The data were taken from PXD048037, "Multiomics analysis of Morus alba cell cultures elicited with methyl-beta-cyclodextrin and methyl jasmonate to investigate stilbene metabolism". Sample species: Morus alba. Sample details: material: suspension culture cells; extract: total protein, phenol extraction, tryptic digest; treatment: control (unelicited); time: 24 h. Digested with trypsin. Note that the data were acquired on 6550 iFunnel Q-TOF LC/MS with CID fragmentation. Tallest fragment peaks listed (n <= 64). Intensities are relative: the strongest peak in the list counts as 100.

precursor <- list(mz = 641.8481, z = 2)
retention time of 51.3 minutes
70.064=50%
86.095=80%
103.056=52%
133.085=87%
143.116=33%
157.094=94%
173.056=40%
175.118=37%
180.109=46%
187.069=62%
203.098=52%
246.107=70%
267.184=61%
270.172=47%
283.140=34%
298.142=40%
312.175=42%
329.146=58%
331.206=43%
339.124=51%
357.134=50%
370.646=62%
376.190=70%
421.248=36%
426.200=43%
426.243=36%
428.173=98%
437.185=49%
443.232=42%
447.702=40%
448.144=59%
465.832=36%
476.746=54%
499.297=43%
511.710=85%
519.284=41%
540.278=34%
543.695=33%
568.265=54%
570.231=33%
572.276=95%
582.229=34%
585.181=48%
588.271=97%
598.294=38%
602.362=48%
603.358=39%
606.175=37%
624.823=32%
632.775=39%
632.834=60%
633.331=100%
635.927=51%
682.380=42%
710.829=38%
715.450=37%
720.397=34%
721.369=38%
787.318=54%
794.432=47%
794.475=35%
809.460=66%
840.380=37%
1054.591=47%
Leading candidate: unidentified
Precursor neutral mass: 1281.682 Da